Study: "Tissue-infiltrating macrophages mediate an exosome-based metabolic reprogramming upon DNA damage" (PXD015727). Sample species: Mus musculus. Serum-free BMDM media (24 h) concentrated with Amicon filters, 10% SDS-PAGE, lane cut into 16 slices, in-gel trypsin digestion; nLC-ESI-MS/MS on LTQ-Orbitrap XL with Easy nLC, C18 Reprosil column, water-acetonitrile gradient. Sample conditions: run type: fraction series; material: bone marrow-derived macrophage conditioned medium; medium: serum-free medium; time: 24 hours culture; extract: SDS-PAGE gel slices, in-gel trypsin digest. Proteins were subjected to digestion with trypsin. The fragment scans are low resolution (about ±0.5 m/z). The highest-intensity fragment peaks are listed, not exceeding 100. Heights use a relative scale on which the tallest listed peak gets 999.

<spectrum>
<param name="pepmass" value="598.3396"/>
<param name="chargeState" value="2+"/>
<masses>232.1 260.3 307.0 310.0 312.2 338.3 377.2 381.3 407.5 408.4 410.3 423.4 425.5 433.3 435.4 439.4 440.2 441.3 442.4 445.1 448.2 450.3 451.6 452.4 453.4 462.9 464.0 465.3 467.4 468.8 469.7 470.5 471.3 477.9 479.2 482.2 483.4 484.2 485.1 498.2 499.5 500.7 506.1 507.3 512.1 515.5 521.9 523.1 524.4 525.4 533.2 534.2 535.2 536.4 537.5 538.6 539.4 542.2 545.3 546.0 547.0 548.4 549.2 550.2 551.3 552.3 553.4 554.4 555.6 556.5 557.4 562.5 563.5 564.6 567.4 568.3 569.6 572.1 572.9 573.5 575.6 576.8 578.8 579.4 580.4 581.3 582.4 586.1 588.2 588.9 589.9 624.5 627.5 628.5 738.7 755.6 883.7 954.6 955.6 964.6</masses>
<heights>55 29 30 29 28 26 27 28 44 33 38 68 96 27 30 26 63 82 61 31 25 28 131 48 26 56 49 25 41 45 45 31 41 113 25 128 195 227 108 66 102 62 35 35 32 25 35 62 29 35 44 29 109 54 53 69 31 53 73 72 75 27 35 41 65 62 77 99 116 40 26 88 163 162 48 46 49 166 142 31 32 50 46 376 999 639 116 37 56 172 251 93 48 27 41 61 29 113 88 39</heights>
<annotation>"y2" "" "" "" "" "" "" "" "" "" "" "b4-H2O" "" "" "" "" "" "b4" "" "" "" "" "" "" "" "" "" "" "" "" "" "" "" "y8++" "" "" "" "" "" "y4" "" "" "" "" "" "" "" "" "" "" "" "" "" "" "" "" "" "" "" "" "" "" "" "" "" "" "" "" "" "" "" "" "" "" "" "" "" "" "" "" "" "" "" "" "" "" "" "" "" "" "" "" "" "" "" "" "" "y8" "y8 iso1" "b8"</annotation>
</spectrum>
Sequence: LKAKQEHEGR (90%)
Chemical formula: C50H86N18O16
Calculated mass: 1194.6469 Da
Share of listed intensity explained: 8%
Cleavages seen: 4 of 9
From protein: Lupus La protein homolog (Ssb, P32067)
Species: Mus musculus
Precursor neutral mass: 1194.665 Da
Order not shown by the fragments: L1-K2, A3-K4, Q5-E6, H7-E8, G9-R10